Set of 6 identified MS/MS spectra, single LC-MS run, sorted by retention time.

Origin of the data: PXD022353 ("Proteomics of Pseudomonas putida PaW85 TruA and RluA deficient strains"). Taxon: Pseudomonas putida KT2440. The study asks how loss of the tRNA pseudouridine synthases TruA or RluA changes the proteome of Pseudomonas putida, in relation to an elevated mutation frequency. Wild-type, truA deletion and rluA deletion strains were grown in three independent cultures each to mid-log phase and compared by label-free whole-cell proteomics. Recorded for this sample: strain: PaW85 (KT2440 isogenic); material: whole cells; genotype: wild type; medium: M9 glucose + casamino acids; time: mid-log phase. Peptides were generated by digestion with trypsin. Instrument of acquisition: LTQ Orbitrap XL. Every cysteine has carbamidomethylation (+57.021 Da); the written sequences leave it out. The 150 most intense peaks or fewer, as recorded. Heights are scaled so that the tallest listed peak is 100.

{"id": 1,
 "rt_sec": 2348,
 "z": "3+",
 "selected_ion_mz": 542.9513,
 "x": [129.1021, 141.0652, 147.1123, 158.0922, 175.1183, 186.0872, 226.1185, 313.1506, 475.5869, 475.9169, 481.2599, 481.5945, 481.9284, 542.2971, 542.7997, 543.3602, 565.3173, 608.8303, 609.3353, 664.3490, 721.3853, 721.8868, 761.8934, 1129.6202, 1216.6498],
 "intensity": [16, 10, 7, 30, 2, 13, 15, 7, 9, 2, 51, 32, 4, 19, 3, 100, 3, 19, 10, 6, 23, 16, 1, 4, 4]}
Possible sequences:
* NAPQSPNSTKVEQVK, very likely, 90%
Molecular formula: C68H115N21O25
Theoretical neutral mass: 1625.8373 Da
Intensity explained: 64%
Fragment annotation:
ion	m/z
y13+++	481.2599
y13+++ M+1	481.5945
a2+	158.0922
y13++	721.3853
y11++	608.8303
y1-H2O+	129.1021
y13++ M+1	721.8868
internal PQ	226.1185
b2+	186.0872
y11++ M+1	609.3353
internal PQS	313.1506
y1+	147.1123
y12-NH3++	664.3490
y11+	1216.6498
y13+++ M+2	481.9284
y10+	1129.6202
y10++	565.3173

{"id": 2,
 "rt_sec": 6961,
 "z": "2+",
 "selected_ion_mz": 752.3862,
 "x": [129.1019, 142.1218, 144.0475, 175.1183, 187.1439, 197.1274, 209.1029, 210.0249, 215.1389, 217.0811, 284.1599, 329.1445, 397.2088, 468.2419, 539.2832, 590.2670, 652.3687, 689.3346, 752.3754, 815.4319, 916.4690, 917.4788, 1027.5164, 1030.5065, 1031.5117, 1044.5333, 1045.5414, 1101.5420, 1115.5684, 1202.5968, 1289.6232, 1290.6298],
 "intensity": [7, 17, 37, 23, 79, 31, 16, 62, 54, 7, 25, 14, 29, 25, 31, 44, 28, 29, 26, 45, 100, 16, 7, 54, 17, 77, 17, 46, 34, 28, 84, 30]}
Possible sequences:
* LTSSAQTYLAASYK, near certain, 99%
Molecular formula: C67H106N16O23
Theoretical neutral mass: 1502.7617 Da
Intensity explained: 68%
Fragment annotation:
ion	m/z
y8+	916.4690
y12+	1289.6232
a2+	187.1439
y9+	1044.5333
b2+	215.1389
y7+	815.4319
y10+	1115.5684
y5+	539.2832
b2-H2O+	197.1274
y12+ M+1	1290.6298
y3+	397.2088
b7+	689.3346
y6+	652.3687
y11+	1202.5968
b3-H2O+	284.1599
y4+	468.2419
y9+ M+1	1045.5414
y8+ M+1	917.4788
y1-H2O+	129.1019
y9-NH3+	1027.5164

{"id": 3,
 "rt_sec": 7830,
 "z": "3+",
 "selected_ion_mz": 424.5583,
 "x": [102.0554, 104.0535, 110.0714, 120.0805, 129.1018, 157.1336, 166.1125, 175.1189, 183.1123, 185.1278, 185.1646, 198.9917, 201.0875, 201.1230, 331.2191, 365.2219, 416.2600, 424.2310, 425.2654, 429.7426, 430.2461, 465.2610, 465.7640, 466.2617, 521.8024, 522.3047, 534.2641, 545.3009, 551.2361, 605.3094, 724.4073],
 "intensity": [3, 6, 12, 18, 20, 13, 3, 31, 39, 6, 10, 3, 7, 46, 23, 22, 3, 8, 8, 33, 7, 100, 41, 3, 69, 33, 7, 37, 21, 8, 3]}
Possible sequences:
* AEDINALEQIR, near certain, 98%
Molecular formula: C53H90N16O20
Theoretical neutral mass: 1270.6517 Da
Intensity explained: 16%
Fragment annotation:
ion	m/z
y4+	545.3009
y1+	175.1189
y6++	365.2219
b2+	201.0875
imm. E	102.0554
y3+	416.2600

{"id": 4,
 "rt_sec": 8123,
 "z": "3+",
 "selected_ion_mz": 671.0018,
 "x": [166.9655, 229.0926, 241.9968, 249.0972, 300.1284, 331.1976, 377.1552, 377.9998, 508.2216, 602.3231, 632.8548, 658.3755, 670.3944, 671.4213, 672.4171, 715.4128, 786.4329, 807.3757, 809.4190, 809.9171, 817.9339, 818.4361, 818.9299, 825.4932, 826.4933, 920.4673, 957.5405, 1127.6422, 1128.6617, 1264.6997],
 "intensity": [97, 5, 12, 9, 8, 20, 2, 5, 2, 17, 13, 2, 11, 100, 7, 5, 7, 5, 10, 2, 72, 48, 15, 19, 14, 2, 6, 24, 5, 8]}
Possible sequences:
* [-17.0265]-QHQFDKVEMVQVVEPSK, very likely, 90%
Molecular formula: C89H139N23O28S
Theoretical neutral mass: 2009.9881 Da
Intensity explained: 7%
Fragment annotation:
ion	m/z
y3+	331.1976
b2+	249.0972
y7+	786.4329
b3+	377.1552
y6+	658.3755

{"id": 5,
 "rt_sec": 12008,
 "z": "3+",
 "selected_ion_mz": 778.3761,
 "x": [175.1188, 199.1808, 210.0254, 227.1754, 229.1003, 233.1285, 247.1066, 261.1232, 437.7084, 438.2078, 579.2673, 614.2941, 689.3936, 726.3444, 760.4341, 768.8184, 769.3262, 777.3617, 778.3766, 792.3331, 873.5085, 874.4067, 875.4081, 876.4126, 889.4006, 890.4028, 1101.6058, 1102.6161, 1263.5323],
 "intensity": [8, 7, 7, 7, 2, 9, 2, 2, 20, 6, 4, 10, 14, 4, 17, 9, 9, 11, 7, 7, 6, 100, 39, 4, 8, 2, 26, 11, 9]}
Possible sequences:
* LLIDTTEETSGDAIPYYFER, very likely, 90%
Molecular formula: C105H157N23O37
Theoretical neutral mass: 2332.1111 Da
Intensity explained: 62%
Fragment annotation:
ion	m/z
y6+	874.4067
y6+ M+1	875.4081
y6++	437.7084
y4+	614.2941
internal PY-CO	233.1285
y15++	889.4006
y1+	175.1188
parent+++	778.3766
b2+	227.1754
a2+	199.1808
y6++ M+1	438.2078
y6+ M+2	876.4126
internal PY	261.1232

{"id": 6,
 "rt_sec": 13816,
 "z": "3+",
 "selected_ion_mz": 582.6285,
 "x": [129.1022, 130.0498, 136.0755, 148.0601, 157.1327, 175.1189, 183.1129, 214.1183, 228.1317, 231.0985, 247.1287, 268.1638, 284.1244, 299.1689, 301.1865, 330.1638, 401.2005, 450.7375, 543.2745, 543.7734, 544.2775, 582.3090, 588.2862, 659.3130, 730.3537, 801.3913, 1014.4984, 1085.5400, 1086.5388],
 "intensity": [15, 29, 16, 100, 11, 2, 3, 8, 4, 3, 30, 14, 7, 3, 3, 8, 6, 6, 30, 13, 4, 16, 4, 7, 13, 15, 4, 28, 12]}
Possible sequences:
* LGGSAMAAAAVNALATEVE, near certain, 99%
Molecular formula: C73H124N20O27S
Theoretical neutral mass: 1744.8665 Da
Intensity explained: 66%
Fragment annotation:
ion	m/z
y1+	148.0601
y2+	247.1287
y1-H2O+	130.0498
b13+	1085.5400
b10+	801.3913
b9+	730.3537
b13+ M+1	1086.5388
internal VN	214.1183
internal TEV	330.1638
b8+	659.3130
internal ATEV	401.2005
b12+	1014.4984
b7+	588.2862
b3+	228.1317
internal TE	231.0985
internal NAL	299.1689